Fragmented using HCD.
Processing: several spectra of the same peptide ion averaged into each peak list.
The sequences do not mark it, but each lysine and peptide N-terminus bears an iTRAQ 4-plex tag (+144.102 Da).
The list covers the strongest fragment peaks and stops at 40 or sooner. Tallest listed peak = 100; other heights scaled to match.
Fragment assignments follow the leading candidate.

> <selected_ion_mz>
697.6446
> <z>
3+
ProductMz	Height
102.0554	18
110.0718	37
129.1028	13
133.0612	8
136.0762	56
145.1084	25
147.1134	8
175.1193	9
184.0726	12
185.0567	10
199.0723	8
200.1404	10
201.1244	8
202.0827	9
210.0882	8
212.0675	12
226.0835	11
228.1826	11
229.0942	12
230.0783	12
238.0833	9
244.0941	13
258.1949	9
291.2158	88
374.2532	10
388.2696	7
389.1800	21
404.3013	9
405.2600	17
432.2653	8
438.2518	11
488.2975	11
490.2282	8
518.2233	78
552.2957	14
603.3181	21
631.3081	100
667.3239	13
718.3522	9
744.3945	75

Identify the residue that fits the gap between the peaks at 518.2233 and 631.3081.
The gap comes to 113.0848. The residue that fits is leucine or isoleucine (L/I), residue mass 113.0841.

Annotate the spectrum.
631.3081,b4
291.2158,y1
518.2233,b3
744.3945,b5
145.1084,whole tag
603.3181,a4
389.1800,b2
102.0554,immonium E
552.2957,y3
667.3239,y4
230.0783,ND internal
488.2975,y3-CH4SO
438.2518,y2
374.2532,y2-CH4SO
718.3522,y5-CH4SO
202.0827,ND-CO internal
490.2282,a3

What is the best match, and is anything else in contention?
EDEILLGNS[Phospho]NDDNM[Oxidation]K
Confidence: 99%
Other contenders: -

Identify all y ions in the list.
y1, y2, y3 and y4.

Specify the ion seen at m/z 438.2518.
m/z 438.2518, ion y2, the last 2 residues (MK), charge 1+.